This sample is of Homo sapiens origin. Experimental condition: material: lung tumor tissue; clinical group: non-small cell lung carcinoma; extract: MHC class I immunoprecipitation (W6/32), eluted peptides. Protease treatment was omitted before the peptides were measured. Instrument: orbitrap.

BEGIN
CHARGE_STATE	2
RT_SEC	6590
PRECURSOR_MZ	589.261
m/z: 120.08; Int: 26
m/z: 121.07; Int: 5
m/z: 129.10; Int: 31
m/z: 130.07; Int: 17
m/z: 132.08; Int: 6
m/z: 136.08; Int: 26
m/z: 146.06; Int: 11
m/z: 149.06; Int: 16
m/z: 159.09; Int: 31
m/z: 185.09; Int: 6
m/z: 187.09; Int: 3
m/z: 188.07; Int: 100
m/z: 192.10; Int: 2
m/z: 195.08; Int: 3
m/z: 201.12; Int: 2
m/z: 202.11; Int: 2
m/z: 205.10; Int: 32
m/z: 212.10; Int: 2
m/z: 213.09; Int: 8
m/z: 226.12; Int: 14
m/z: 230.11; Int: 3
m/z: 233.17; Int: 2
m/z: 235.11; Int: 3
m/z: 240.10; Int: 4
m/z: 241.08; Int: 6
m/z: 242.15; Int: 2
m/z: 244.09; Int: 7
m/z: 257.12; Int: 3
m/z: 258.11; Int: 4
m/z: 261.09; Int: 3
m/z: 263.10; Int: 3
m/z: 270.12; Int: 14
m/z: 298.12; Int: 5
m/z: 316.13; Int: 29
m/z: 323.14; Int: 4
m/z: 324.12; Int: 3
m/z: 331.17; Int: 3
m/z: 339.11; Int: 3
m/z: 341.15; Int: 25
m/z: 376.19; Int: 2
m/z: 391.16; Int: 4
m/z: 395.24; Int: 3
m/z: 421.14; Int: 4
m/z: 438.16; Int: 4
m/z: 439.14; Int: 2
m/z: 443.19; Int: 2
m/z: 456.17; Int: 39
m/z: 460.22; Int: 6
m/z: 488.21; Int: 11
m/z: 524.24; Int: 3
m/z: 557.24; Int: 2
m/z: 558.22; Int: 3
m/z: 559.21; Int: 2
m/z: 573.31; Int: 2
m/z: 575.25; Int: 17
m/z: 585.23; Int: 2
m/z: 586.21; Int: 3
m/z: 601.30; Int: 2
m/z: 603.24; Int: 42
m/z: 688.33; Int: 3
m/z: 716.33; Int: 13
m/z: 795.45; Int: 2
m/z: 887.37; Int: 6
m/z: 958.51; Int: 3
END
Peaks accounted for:
* 205.10 = y1 +W
* 213.09 = b2 +DP
* 341.15 = b3 +Q
* 456.17 = b4 +D
* 603.24 = b5 +F
* 716.33 = b6 +I
* 187.09 = y1-H2O
* 316.13 = y2-H2O
* 195.08 = b2-H2O
* 323.14 = b3-H2O
* 324.12 = b3-NH3
* 438.16 = b4-H2O
* 439.14 = b4-NH3
* 585.23 = b5-H2O
* 586.21 = b5-NH3
* 185.09 = a2
* 575.25 = a5
* 688.33 = a6
* 226.12 = internal PQ
* 230.11 = internal QE-CO
* 235.11 = internal DF-CO
* 240.10 = internal QE-H2O
* 242.15 = internal IQ
* 244.09 = internal QD
* 258.11 = internal QE
* 263.10 = internal DF
* 376.19 = internal DFI
* 391.16 = internal QDF
* 488.21 = internal PQDF
* 601.30 = internal PQDFI
* 120.08 = imm(F)
* 159.09 = imm(W)
Proposed peptide: DPQDFIQEW (near certain)
Elemental formula: C54H72N12O18
Monoisotopic mass: 1176.5088 Da
Intensity explained: 54%
Backbone bonds with an ion: 6 of 8
Protein match: SWI/SNF-related matrix-associated actin-dependent regulator of chromatin subfamily D member 2 (SMARCD2, Q92925)
Neutral mass: 1176.507 Da